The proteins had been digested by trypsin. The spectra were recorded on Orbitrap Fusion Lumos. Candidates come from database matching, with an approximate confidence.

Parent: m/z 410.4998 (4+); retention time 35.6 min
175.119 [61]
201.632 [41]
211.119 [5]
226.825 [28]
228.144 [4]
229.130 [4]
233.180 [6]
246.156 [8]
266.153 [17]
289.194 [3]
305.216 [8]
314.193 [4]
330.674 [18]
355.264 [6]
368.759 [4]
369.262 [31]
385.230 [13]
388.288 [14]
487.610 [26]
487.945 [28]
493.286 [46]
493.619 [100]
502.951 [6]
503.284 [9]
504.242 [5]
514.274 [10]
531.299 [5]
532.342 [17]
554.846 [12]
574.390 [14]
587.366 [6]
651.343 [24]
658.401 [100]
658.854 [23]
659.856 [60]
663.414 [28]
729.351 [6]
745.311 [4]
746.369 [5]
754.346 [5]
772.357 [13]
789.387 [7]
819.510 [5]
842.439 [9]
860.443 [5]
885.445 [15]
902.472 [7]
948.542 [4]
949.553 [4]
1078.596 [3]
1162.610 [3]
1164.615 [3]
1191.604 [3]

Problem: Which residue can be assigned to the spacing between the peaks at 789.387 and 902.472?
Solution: Observed 113.085, residue mass 113.084, matched to leucine or isoleucine (L/I).

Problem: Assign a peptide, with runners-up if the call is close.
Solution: (+304.21)-K(+304.21)LEEEARR
Posterior probability: 99%

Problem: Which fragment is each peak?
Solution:
- 175.119: y1+
- 201.632: y3++
- 266.153: y4++
- 305.216: cleaved tag
- 314.193: y2-NH3+
- 330.674: y5++
- 369.262: b1++
- 385.230: y3-NH3+
- 514.274: y4-NH3+
- 531.299: y4+
- 554.846: b4++
- 772.357: y6-NH3+
- 789.387: y6+
- 885.445: y7-NH3+
- 902.472: y7+

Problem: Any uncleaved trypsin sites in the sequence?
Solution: 2 missed, following K1 and R7.

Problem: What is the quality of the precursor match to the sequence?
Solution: The calculated m/z is 410.5000, so the error is -0.6 ppm.